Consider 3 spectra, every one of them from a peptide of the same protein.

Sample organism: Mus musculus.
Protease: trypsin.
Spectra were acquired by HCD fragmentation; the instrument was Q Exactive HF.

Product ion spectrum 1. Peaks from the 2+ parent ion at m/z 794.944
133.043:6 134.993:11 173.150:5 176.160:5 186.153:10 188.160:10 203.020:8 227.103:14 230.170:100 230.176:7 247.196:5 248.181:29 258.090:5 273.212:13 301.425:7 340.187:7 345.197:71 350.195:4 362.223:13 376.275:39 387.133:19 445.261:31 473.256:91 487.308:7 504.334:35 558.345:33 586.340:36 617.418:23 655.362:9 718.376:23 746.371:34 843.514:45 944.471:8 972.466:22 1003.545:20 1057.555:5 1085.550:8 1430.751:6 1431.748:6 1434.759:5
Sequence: [TMT6plex]-DQIC[Carbamidomethyl]PEIQK[TMT6plex] (confidence 0.99)
Peaks accounted for: 376.275 -> y1 +K[TMT6plex] | 504.334 -> y2 +Q | 617.418 -> y3 +I | 843.514 -> y5 +PE | 1003.545 -> y6 +C[Carbamidomethyl] | 345.197 -> b1 +[TMT6plex]-D | 473.256 -> b2 +Q | 586.340 -> b3 +I | 746.371 -> b4 +C[Carbamidomethyl] | 972.466 -> b6 +PE | 1085.550 -> b7 +I | 487.308 -> y2-17 | 445.261 -> a2 | 558.345 -> a3 | 718.376 -> a4 | 944.471 -> a6 | 1057.555 -> a7 | 227.103 -> internal PE | 258.090 -> internal C[Carbamidomethyl]P | 340.187 -> internal PEI | 387.133 -> internal C[Carbamidomethyl]PE | 133.043 -> Imm-C(cam) | 230.170 -> intact tag

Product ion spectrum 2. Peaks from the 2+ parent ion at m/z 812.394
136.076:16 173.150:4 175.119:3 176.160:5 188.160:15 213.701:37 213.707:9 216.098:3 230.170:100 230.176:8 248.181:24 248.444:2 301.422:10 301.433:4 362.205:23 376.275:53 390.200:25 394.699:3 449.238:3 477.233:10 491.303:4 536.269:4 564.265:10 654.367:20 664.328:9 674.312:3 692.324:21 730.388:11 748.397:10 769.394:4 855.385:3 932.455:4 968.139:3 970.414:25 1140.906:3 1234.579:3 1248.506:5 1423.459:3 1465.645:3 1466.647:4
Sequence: [TMT6plex]-C[Carbamidomethyl]SSQYDYDK[TMT6plex] (confidence 0.99)
Peaks accounted for: 376.275 -> y1 +K[TMT6plex] | 491.303 -> y2 +D | 654.367 -> y3 +Y | 769.394 -> y4 +D | 932.455 -> y5 +Y | 1234.579 -> y8 +SSQ | 390.200 -> b1 +[TMT6plex]-C[Carbamidomethyl] | 477.233 -> b2 +S | 564.265 -> b3 +S | 692.324 -> b4 +Q | 855.385 -> b5 +Y | 970.414 -> b6 +D | 1248.506 -> b8 +YD | 674.312 -> b4-18 | 362.205 -> a1 | 449.238 -> a2 | 536.269 -> a3 | 664.328 -> a4 | 216.098 -> internal SQ | 136.076 -> Imm-Y | 230.170 -> intact tag

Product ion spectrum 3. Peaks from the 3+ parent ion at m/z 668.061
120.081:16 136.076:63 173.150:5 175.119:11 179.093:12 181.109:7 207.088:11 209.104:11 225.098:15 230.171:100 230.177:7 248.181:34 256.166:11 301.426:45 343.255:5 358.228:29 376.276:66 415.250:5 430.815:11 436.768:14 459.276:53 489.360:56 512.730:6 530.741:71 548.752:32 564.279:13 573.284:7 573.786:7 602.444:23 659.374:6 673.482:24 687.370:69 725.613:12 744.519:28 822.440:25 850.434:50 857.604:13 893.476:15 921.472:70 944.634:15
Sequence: [TMT6plex]-QTPMYAHSIAALLK[TMT6plex] (confidence 0.99)
Peaks accounted for: 376.276 -> y1 +K[TMT6plex] | 489.360 -> y2 +L | 602.444 -> y3 +L | 673.482 -> y4 +A | 744.519 -> y5 +A | 857.604 -> y6 +I | 944.634 -> y7 +S | 358.228 -> b1 +[TMT6plex]-Q | 459.276 -> b2 +T | 687.370 -> b4 +PM | 850.434 -> b5 +Y | 921.472 -> b6 +A | 573.284 -> b8(2+) +HS | 564.279 -> b8-18(2+) | 659.374 -> a4 | 822.440 -> a5 | 893.476 -> a6 | 181.109 -> internal AH-28 | 207.088 -> internal HS-18 | 209.104 -> internal AH | 225.098 -> internal HS | 256.166 -> internal IAA | 136.076 -> Imm-Y | 230.171 -> intact tag | 573.786 -> b8(2+) M+1

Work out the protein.
HECT domain E3 ubiquitin protein ligase 4 (Hectd4, E9Q2E4).